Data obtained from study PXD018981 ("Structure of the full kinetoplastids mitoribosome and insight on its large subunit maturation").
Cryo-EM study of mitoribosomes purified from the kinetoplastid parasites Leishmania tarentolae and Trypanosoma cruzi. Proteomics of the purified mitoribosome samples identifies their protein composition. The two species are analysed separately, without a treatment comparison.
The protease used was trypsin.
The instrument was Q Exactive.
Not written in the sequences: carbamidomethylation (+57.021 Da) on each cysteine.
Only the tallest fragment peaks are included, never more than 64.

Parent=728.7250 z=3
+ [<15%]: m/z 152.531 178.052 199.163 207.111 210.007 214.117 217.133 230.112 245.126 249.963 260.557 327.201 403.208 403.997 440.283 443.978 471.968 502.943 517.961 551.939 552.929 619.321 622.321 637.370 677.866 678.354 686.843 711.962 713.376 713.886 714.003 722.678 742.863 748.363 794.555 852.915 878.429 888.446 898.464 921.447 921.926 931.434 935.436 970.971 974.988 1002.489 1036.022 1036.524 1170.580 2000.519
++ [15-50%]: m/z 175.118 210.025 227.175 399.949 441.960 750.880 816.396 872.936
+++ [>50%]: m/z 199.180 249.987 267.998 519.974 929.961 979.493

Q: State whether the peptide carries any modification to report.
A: No modifications to list.

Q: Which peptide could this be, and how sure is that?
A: IIVNLMQEPLREEMALER (prob. 99%)

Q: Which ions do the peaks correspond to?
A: [(175.12, "y1"), (619.32, "y5"), (748.36, "y6"), (622.32, "y10²⁺"), (686.84, "y11²⁺"), (750.88, "y12²⁺"), (816.40, "y13²⁺"), (872.94, "y14²⁺"), (929.96, "y15²⁺"), (979.49, "y16²⁺"), (1036.02, "y17²⁺"), (227.18, "b2"), (440.28, "b4"), (921.45, "y15-NH3²⁺"), (970.97, "y16-NH3²⁺"), (199.18, "a2"), (214.12, "int(VN)"), (327.20, "int(IVN)"), (1036.52, "y17²⁺ 13C")]
Another precursor seems to contribute: ANTPANWLWMPR, charge 2, m/z 728.86; its peaks: y3 403.21, y6 888.45, y7 1002.49, y9 1170.58